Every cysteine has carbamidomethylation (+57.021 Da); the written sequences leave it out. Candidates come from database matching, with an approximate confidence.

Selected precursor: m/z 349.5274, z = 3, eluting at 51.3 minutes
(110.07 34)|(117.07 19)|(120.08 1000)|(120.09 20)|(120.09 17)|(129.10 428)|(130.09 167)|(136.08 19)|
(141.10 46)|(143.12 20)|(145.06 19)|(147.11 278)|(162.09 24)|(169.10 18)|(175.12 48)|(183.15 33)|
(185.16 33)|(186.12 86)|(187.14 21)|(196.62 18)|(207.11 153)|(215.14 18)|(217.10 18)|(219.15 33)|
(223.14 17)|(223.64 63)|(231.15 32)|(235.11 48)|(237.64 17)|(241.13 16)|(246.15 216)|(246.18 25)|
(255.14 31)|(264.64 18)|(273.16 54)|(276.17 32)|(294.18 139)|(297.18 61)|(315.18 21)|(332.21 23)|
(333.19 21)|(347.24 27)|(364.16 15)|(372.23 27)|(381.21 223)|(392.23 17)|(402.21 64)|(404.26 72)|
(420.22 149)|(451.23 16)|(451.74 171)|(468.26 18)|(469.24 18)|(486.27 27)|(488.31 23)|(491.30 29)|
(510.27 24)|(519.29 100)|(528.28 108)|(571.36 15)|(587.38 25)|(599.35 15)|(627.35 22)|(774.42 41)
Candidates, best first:
#1 SGKFVFSFK (0.99)
PTMs: none | Formula: C52H75N11O12 | Precursor mass error: +0.7 ppm | Intensity explained: 71% | Source protein: NEDD8-conjugating enzyme Ubc12 (UBE2M, P61081) | Protein positions: 73-81 | Taxon: Homo sapiens | Order not fixed by the main ion series: S1-G2
Peak annotations:
a2: 117.07
F immonium: 120.08
y1-H2O: 129.10
y1-NH3: 130.09
b2: 145.06
y1: 147.11
int(GK): 186.12
int(FS-CO): 207.11
int(FS-H2O): 217.10
int(FS): 235.11
b3-H2O: 255.14
y4++: 264.64
b3: 273.16
y2-H2O: 276.17
y2: 294.18
int(GKF): 333.19
y3: 381.21
a4: 392.23
b4-H2O: 402.21
b4: 420.22
a5: 491.30
y4-H2O: 510.27
b5: 519.29
y4: 528.28
y5: 627.35
y6: 774.42

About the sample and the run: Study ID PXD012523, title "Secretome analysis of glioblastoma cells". Taxonomy: Homo sapiens. Conditions of this sample: strain: LN308 glioblastoma cell line; material: conditioned medium (secretome); medium: serum-free DMEM; extract: ethanol-precipitated proteins, tryptic digest. Enzymatic digestion was performed using trypsin. Instrument: Q Exactive; fragmentation: HCD.